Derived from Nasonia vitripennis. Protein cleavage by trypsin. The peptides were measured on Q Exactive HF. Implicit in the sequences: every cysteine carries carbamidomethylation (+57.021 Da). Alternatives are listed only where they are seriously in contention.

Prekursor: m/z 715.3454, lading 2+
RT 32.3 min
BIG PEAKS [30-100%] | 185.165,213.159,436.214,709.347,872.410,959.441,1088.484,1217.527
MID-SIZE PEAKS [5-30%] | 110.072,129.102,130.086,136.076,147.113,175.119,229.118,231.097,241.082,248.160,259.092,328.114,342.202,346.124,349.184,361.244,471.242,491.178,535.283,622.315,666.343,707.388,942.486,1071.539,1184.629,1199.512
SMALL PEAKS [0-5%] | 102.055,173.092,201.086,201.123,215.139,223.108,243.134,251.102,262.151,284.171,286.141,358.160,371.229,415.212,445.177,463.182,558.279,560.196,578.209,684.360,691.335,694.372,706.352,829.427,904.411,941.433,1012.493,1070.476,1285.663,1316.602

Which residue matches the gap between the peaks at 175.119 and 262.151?
The interval measures 87.032 and matches serine (S), residue mass 87.032.

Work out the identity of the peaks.
175.119 -> y1 +R; 262.151 -> y2 +S; 349.184 -> y3 +S; 436.214 -> y4 +S; 535.283 -> y5 +V; 622.315 -> y6 +S; 709.347 -> y7 +S; 872.410 -> y8 +Y; 959.441 -> y9 +S; 1088.484 -> y10 +E; 1217.527 -> y11 +E; 1316.602 -> y12 +V; 213.159 -> b2 +LV; 342.202 -> b3 +E; 471.242 -> b4 +E; 558.279 -> b5 +S; 691.335 -> y7-H2O; 941.433 -> y9-H2O; 1070.476 -> y10-H2O; 1199.512 -> y11-H2O; 185.165 -> a2; 201.123 -> internal-VE-CO; 223.108 -> internal-SY-CO; 229.118 -> internal-VE; 231.097 -> internal-EE-CO; 241.082 -> internal-EE-H2O; 251.102 -> internal-SY; 259.092 -> internal-EE; 328.114 -> internal-EES-H2O; 346.124 -> internal-EES; 358.160 -> internal-VEE; 102.055 -> Imm-E; 136.076 -> Imm-Y

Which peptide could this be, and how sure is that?
LVEESYSSVSSSR
Confidence: confident, 99%

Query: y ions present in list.
y1, y2, y3, y4, y5, y6, y7, y8, y9, y10, y11 and y12.

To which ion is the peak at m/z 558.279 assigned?
m/z 558.279 = b5; the first 5 residues (LVEES), charge 1+.

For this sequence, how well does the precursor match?
The m/z calculates to 715.3439, so the error is +2.1 ppm.

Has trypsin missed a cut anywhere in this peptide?
Count: 0.